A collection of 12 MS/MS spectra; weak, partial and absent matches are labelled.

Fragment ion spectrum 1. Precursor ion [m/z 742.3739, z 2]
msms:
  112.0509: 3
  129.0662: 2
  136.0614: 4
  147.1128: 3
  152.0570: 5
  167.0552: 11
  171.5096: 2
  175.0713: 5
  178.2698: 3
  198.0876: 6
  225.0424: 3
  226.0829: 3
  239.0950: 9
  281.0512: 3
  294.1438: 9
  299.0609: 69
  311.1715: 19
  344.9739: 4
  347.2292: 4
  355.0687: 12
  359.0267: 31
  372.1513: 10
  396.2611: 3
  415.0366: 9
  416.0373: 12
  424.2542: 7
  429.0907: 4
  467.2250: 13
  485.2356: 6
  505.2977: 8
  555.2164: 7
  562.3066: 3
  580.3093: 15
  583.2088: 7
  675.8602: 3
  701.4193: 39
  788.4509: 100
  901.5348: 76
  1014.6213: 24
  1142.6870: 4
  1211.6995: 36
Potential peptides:
1. SSS[+79.9663]QLISPVGTSIK: 0.90
2. S[+79.9663]SSQLISPVGTSIK: 0.10
The peaks do not settle the modification site.
Mass error: +0.1 ppm | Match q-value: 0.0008
Identified fragments for the first candidate: 788.4509 [y8], 901.5348 [y9], 701.4193 [y7], 1211.6995 [y12-H3PO4], 1014.6213 [y10], 372.1513 [b4-H3PO4], 505.2977 [y5], 555.2164 [a5], 583.2088 [b5], 485.2356 [b5-H3PO4], 175.0713 [b2], 347.2292 [y3], 1142.6870 [y11], 147.1128 [y1]

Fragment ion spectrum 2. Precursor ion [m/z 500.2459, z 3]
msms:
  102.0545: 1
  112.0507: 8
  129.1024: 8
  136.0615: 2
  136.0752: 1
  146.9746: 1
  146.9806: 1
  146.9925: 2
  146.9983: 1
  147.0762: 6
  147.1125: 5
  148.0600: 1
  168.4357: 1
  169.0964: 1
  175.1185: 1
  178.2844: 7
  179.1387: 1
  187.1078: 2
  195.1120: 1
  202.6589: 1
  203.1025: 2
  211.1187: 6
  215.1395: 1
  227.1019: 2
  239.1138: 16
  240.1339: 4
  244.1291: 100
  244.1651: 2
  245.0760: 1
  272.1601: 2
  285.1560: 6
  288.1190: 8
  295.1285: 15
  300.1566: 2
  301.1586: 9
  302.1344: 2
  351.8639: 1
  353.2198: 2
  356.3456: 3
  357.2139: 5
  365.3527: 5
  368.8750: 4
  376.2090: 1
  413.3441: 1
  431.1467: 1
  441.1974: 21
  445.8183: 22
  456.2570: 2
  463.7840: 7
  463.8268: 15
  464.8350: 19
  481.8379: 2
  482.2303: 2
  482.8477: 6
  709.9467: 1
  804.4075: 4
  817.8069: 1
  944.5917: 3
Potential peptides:
1. KDVKM[+15.9949]S[+79.9663]LELPDK: 0.35
Identified fragments: 244.1291 [b2], 441.1974 [y7^2+], 301.1586 [y5^2+], 129.1024 [y1-H2O], 147.1125 [y1], 227.1019 [b2-NH3], 102.0545 [imm E]

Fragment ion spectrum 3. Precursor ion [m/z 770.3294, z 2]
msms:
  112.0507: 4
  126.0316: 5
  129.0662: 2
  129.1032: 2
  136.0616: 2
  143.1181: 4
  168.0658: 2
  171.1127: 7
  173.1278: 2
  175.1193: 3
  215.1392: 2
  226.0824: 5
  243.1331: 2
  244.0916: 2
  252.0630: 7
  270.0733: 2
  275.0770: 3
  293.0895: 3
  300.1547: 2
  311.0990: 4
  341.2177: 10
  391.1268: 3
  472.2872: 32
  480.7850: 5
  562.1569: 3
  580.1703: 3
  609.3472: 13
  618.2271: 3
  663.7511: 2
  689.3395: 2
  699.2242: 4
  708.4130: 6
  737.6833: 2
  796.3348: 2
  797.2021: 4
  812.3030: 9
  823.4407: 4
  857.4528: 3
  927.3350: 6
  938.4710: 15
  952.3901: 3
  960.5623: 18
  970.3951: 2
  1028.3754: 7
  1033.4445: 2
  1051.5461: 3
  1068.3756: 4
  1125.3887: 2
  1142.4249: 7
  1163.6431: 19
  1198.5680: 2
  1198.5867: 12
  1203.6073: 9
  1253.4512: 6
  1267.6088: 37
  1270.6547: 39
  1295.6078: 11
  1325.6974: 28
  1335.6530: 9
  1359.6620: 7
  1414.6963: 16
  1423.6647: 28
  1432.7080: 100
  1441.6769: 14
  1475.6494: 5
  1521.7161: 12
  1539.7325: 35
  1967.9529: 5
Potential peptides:
1. S[+79.9663]SSM[+15.9949]IDDVHPTVR: 0.75
2. SSS[+79.9663]M[+15.9949]IDDVHPTVR: 0.20
The peaks do not settle the modification site.
Identified fragments for the first candidate: 1267.6088 [y11-H2O], 472.2872 [y4], 938.4710 [y8], 609.3472 [y5], 1198.5867 [y10], 708.4130 [y6], 823.4407 [y7], 1068.3756 [b9], 1051.5461 [y9], 391.1268 [b4-H3PO4], 175.1193 [y1], 244.0916 [b3-H3PO4], 970.3951 [b9-H3PO4]

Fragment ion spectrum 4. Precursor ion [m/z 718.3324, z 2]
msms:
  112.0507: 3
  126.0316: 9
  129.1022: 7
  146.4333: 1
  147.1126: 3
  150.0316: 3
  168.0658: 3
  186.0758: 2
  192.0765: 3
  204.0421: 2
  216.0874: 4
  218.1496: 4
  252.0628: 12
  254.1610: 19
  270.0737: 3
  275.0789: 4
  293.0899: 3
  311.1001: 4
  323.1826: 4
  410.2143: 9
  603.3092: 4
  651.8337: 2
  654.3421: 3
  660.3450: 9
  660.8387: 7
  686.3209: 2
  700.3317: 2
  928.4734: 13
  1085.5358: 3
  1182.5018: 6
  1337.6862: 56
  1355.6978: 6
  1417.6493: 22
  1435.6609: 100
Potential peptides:
1. RPSS[+79.9663]PLDEGAQAK: 0.60
2. RPS[+79.9663]SPLDEGAQAK: 0.30
The peaks do not settle the modification site.
Identified fragments for the first candidate: 1435.6609 [precursor], 254.1610 [b2], 928.4734 [y9], 410.2143 [b4-H3PO4], 129.1022 [y1-H2O], 1182.5018 [y11], 323.1826 [b3-H2O], 603.3092 [y6], 218.1496 [y2], 147.1126 [y1]

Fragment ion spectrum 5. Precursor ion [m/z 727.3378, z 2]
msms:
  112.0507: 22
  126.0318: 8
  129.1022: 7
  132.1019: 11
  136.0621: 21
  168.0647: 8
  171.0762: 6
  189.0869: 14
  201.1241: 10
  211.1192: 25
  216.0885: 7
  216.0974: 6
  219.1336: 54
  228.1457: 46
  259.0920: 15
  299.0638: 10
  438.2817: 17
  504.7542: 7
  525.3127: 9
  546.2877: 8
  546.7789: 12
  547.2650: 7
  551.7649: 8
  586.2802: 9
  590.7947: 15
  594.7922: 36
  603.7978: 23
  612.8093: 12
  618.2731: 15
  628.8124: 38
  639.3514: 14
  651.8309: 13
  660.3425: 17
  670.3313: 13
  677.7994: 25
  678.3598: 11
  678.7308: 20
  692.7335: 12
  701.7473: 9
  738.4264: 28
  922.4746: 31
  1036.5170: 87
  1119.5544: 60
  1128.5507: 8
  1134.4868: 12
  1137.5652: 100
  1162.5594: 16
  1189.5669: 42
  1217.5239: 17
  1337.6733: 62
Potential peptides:
1. ARPLSNVS[+79.9663]DNTSL: 0.99
Mass error: +0.0 ppm | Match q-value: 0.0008
Identified fragments: 1137.5652 [b11-H3PO4], 1036.5170 [b10-H3PO4], 219.1336 [y2], 228.1457 [b2], 922.4746 [b9-H3PO4], 738.4264 [b7], 211.1192 [b2-NH3], 1217.5239 [b11-H2O], 438.2817 [b4], 618.2731 [b11^2+], 189.0869 [internal-TS], 639.3514 [b6], 1134.4868 [b10], 132.1019 [y1], 201.1241 [y2-H2O], 525.3127 [b5], 1128.5507 [y11-H3PO4], 216.0974 [internal-NT], 171.0762 [internal-TS-H2O]

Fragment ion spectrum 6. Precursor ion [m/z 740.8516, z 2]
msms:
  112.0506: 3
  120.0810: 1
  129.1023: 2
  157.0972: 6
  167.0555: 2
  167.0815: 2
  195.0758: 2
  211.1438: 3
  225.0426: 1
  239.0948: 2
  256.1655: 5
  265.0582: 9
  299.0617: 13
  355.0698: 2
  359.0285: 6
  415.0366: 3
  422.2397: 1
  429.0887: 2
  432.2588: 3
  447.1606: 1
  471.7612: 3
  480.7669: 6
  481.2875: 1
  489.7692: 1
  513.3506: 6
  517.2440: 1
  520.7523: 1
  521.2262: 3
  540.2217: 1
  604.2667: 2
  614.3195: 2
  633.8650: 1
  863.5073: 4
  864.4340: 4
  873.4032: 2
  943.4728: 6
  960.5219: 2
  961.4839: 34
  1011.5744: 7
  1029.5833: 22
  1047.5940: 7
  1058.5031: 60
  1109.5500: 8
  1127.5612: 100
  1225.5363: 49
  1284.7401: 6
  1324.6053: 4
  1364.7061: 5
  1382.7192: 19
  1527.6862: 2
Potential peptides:
1. GVVPS[+79.9663]PPSS[+79.9663]PIRK: 0.75
2. GVVPS[+79.9663]PPS[+79.9663]SPIRK: 0.15
The peaks do not settle the modification site.
Identified fragments for the first candidate: 1127.5612 [y10-H3PO4], 1225.5363 [y10], 961.4839 [y8], 265.0582 [internal-PS[+79.9663]], 513.3506 [y4], 943.4728 [y8-H2O], 157.0972 [b2], 256.1655 [b3], 864.4340 [y7], 1324.6053 [y11], 863.5073 [y8-H3PO4], 211.1438 [internal-PI], 432.2588 [y8-H3PO4^2+], 129.1023 [a2], 604.2667 [y10-H2O^2+], 422.2397 [b5-H3PO4]

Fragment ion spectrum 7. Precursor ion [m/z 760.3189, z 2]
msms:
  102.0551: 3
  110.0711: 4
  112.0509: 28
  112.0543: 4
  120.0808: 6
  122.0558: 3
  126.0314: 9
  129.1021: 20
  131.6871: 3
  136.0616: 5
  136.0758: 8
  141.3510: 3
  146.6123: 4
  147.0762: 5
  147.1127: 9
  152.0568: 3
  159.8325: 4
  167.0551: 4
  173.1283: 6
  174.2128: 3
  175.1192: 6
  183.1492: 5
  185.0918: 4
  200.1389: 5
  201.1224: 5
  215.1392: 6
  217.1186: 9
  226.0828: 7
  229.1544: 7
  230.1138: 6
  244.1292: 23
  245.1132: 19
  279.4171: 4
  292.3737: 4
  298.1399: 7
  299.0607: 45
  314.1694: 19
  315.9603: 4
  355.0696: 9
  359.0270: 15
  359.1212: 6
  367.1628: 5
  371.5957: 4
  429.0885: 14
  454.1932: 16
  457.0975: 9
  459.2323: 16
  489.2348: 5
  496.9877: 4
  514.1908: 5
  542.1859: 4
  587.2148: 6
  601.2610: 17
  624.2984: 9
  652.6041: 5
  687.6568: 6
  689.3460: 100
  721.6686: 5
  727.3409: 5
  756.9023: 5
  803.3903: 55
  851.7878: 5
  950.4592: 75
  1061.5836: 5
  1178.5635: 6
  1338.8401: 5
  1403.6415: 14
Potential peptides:
1. SSS[+79.9663]DLFNPSDATAK: 0.60
2. S[+79.9663]SSDLFNPSDATAK: 0.30
3. SS[+79.9663]SDLFNPSDATAK: 0.05
The peaks do not settle the modification site.
Identified fragments for the first candidate: 689.3460 [y7], 950.4592 [y9], 803.3903 [y8], 244.1292 [internal-ATA], 129.1021 [y1-H2O], 457.0975 [b4], 147.1127 [y1], 624.2984 [y12-H3PO4^2+], 120.0808 [imm F], 1178.5635 [y11], 359.1212 [b4-H3PO4], 147.0762 [a2], 201.1224 [y2-NH3], 200.1389 [y2-H2O]

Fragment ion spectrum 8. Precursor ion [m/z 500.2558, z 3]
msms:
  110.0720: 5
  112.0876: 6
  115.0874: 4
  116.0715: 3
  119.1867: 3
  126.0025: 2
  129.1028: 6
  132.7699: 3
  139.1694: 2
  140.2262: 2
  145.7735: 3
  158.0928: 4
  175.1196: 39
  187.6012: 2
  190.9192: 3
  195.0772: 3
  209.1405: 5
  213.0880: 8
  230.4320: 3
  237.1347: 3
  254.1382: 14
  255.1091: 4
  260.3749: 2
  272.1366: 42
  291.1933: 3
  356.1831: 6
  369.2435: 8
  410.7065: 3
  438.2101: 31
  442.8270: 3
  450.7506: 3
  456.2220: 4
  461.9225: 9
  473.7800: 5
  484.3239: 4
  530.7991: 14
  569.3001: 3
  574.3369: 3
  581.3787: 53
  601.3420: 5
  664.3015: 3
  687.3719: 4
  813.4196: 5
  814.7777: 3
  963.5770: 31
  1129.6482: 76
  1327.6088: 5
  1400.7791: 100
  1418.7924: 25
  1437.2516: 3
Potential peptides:
1. RDPS[+79.9663]PERPPLVR: 0.99
Mass error: +0.2 ppm | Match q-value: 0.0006
Identified fragments: 1129.6482 [y10-H3PO4], 581.3787 [y5], 272.1366 [b2], 175.1196 [y1], 963.5770 [y8], 438.2101 [b4-H3PO4], 213.0880 [internal-DP], 369.2435 [y6^2+], 112.0876 [imm R-NH3], 473.7800 [y8-NH3^2+], 255.1091 [b2-NH3], 484.3239 [y4], 158.0928 [y1-NH3], 410.7065 [b7-H3PO4^2+], 664.3015 [b6-H3PO4], 291.1933 [y5^2+]

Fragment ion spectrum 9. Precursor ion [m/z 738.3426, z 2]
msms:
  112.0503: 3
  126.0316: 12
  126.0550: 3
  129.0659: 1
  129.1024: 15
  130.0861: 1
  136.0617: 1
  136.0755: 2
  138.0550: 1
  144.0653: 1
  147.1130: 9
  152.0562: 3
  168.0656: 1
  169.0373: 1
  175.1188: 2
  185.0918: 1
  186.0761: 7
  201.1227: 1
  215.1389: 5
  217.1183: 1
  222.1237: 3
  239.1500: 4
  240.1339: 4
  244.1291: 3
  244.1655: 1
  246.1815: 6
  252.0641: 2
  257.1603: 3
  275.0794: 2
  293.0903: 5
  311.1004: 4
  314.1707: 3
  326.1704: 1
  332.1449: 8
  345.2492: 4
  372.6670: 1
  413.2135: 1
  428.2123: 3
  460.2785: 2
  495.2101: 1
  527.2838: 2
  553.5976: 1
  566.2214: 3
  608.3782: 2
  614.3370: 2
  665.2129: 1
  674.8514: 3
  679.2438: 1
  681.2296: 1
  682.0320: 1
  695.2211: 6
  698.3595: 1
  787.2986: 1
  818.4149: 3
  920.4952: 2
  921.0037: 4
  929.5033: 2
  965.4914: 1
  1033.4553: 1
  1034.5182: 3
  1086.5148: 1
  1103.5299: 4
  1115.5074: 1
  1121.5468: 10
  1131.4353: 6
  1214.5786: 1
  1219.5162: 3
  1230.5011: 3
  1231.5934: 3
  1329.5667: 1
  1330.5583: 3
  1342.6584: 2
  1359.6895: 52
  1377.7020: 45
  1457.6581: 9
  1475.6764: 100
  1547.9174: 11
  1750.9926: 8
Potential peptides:
1. KQSS[+79.9663]FESAADVVK: 0.70
2. KQS[+79.9663]SFESAADVVK: 0.25
The peaks do not settle the modification site.
Identified fragments for the first candidate: 1475.6764 [precursor], 129.1024 [y1-H2O], 1121.5468 [y11-H3PO4], 147.1130 [y1], 1131.4353 [b10], 246.1815 [y2], 345.2492 [y3], 240.1339 [b2-NH3], 239.1500 [b2-H2O], 818.4149 [y8], 257.1603 [b2], 1330.5583 [y12-NH3], 1231.5934 [b12-H3PO4], 1230.5011 [b11], 1219.5162 [y11], 1034.5182 [y10-H3PO4], 566.2214 [b10^2+], 460.2785 [y4], 413.2135 [b4-H3PO4], 1033.4553 [b10-H3PO4], 130.0861 [y1-NH3], 1329.5667 [b12], 965.4914 [y9], 787.2986 [b6]

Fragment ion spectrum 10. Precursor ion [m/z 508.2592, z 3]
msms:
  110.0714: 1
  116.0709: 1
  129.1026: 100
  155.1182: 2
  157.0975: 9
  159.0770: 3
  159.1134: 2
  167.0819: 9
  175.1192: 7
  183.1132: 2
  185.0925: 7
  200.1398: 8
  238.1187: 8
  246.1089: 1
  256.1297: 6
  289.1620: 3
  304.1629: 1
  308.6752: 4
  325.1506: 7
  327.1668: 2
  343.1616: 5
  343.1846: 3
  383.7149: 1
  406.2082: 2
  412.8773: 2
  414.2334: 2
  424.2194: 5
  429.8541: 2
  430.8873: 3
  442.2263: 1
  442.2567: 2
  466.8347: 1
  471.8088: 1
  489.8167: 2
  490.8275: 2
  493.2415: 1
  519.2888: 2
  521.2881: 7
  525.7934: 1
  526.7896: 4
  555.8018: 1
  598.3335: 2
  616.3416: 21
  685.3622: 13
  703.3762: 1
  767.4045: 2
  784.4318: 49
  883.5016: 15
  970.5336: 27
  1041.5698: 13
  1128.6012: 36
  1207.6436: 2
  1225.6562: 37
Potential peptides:
1. AKPSASVVS[+79.9663]PSKER: 0.99
Mass error: +0.4 ppm
Identified fragments: 784.4318 [y7-H3PO4], 1225.6562 [y12-H3PO4], 1128.6012 [y11-H3PO4], 970.5336 [y9-H3PO4], 616.3416 [y5], 883.5016 [y8-H3PO4], 1041.5698 [y10-H3PO4], 685.3622 [y6-H3PO4], 157.0975 [internal-PS-CO], 167.0819 [internal-PS-H2O], 238.1187 [internal-PSA-H2O], 200.1398 [b2], 185.0925 [internal-PS], 521.2881 [y10-H3PO4^2+], 175.1192 [y1], 256.1297 [internal-PSA], 343.1616 [internal-PSAS], 308.6752 [y5^2+], 343.1846 [y6-H3PO4^2+], 159.0770 [internal-SA], 519.2888 [y4], 442.2567 [y8-H3PO4^2+], 183.1132 [b2-NH3], 598.3335 [y5-H2O], 246.1089 [internal-SAS], 304.1629 [y2]

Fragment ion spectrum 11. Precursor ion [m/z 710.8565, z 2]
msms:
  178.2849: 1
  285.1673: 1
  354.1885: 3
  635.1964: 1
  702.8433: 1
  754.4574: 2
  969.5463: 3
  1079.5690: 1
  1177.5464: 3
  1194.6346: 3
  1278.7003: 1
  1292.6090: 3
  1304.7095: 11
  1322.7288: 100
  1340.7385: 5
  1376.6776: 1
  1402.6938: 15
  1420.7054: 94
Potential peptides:
1. RQS[+79.9663]GGTPTVGRPK: 0.90
Mass error: +0.0 ppm | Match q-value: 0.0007
Identified fragments: 1420.7054 [precursor], 969.5463 [y10], 1177.5464 [b11], 354.1885 [b3-H3PO4], 754.4574 [y7], 1079.5690 [b11-H3PO4], 285.1673 [b2]

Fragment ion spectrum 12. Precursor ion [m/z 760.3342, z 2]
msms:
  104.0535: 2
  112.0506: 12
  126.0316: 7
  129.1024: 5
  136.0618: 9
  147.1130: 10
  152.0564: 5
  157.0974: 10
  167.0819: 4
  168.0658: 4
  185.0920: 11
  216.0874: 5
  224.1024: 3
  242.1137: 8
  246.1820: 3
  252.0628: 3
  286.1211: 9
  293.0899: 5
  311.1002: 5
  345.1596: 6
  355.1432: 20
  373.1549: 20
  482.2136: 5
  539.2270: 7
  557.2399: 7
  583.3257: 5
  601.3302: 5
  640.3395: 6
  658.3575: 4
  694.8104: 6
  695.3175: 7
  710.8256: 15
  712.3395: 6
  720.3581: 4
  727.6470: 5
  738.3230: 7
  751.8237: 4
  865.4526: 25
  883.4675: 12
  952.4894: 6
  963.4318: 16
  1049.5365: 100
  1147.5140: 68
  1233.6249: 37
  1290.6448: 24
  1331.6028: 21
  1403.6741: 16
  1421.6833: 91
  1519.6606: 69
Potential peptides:
1. MGPSPSPQGPGS[+79.9663]NVK: 0.98
Mass error: +0.0 ppm
Identified fragments: 1049.5365 [y11-H3PO4], 1519.6606 [precursor], 1147.5140 [y11], 1233.6249 [y13-H3PO4], 865.4526 [y9-H3PO4], 1290.6448 [y14-H3PO4], 1331.6028 [y13], 355.1432 [b4-H2O], 373.1549 [b4], 963.4318 [y9], 185.0920 [internal-PS], 147.1130 [y1], 157.0974 [internal-PS-CO], 286.1211 [b3], 242.1137 [internal-GPS], 738.3230 [y7], 557.2399 [b6], 695.3175 [y14^2+ 13C], 539.2270 [b6-H2O], 694.8104 [y14^2+], 640.3395 [y7-H3PO4], 952.4894 [y10-H3PO4], 345.1596 [a4], 129.1024 [y1-H2O], 583.3257 [y6-H3PO4], 751.8237 [precursor-NH3^2+], 167.0819 [internal-PS-H2O], 246.1820 [y2], 224.1024 [internal-GPS-H2O], 104.0535 [imm M]

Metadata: Species of origin: Exaiptasia diaphana. Phosphoproteomics of the sea anemone Aiptasia comparing aposymbiotic (symbiont-free) and symbiotic anemones. Digestion enzyme: trypsin. The peak lists were processed by MaxQuant, which moves fragments of known charge to their 1+ m/z.